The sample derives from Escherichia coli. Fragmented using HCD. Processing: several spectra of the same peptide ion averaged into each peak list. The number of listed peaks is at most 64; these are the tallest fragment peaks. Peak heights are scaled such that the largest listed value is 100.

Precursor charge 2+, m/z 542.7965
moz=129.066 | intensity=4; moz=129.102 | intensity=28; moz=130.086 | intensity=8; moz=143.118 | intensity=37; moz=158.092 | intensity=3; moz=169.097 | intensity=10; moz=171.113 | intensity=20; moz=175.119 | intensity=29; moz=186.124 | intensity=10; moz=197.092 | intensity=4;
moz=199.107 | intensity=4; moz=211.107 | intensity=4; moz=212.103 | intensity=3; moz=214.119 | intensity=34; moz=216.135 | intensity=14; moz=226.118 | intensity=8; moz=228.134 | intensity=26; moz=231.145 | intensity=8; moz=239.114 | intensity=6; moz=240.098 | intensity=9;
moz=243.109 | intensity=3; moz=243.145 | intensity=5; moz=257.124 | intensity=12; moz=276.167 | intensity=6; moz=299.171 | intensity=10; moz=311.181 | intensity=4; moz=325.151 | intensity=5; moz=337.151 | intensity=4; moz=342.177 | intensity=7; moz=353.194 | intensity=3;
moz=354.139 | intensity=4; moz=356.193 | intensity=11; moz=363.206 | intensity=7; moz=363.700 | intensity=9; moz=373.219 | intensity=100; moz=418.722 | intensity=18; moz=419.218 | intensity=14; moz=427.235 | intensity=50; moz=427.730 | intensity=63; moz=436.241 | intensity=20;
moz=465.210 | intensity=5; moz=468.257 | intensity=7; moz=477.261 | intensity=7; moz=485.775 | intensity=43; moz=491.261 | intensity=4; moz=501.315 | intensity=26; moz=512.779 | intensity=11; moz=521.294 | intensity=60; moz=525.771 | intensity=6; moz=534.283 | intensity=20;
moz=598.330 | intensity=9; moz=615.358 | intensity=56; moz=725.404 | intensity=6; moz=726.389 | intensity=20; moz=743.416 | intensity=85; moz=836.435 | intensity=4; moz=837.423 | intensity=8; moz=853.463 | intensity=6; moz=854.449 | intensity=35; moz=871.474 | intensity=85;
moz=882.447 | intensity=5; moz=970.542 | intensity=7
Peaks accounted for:
- 175.119: y1 +R
- 276.167: y2 +T
- 373.219: y3 +P
- 501.315: y4 +K
- 615.358: y5 +N
- 743.416: y6 +Q
- 871.474: y7 +Q
- 436.241: y7^2
- 970.542: y8 +V
- 485.775: y8^2
- 214.119: b2 +[Carbamyl]-AV
- 342.177: b3 +Q
- 158.092: y1-NH3
- 356.193: y3-NH3
- 598.330: y5-NH3
- 725.404: y6-H2O
- 726.389: y6-NH3
- 363.206: y6-H2O^2
- 363.700: y6-NH3^2
- 853.463: y7-H2O
- 854.449: y7-NH3
- 427.235: y7-H2O^2
- 427.730: y7-NH3^2
- 477.261: y8-NH3^2
- 325.151: b3-NH3
- 186.124: a2
- 534.283: prec-NH3^2
- 171.113: PT-CO internal
- 199.107: PT internal
- 228.134: VQ internal
- 243.109: QN internal
- 243.145: NK internal
- 257.124: QQ internal
- 468.257: QNKP internal
ID: [Carbamyl]-AVQQNKPTR
Estimated confidence: 99%
Other contenders: none
Modifications: carbamylation on the N-terminus | Theoretical neutral mass: 1083.5785 Da | Explained intensity: 74% | Taxon: Escherichia coli | Residues the ladder does not order: none